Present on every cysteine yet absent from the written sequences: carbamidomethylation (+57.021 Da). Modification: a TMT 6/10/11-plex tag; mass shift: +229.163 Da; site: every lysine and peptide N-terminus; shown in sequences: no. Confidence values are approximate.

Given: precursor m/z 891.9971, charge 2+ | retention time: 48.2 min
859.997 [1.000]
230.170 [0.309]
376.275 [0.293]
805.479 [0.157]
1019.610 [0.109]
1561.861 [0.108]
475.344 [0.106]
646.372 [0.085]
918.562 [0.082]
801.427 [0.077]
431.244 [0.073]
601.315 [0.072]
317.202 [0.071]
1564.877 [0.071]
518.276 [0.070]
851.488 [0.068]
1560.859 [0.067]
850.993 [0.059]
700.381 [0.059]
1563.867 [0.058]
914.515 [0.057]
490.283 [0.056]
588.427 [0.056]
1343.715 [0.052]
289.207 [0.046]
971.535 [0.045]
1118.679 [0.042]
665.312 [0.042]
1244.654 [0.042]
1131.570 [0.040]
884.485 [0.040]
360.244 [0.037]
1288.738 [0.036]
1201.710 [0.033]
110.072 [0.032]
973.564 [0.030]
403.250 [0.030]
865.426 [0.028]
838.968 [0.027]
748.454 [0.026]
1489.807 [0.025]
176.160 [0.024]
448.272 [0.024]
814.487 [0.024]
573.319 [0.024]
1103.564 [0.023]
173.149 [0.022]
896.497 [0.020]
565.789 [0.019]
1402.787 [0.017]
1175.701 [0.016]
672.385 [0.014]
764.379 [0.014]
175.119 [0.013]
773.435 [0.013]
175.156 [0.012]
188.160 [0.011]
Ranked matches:
  SNSM(ox)VTLGCLVK	0.99
Share of listed intensity explained: 76% | Cleavages seen: 11 of 11
Peaks accounted for: 230.170 is cleaved tag, 289.207 is a1, 317.202 is b1, 376.275 is y1, 403.250 is a2, 431.244 is b2, 475.344 is y2, 490.283 is a3, 518.276 is b3, 588.427 is y3, 601.315 is b4-64, 665.312 is b4, 700.381 is b5-64, 748.454 is y4, 764.379 is b5, 801.427 is b6-64, 805.479 is y5, 859.997 is precursor-64(2+), 865.426 is b6, 914.515 is b7-64, 918.562 is y6, 971.535 is b8-64, 1019.610 is y7, 1118.679 is y8, 1131.570 is b9-64, 1201.710 is y9-64, 1244.654 is b10-64, 1343.715 is b11-64, 1402.787 is y11-64

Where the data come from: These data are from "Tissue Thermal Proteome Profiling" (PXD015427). The sample analysed here came from Rattus norvegicus. Protein cleavage by trypsin. Mass spectrometer Q Exactive, fragmentation HCD.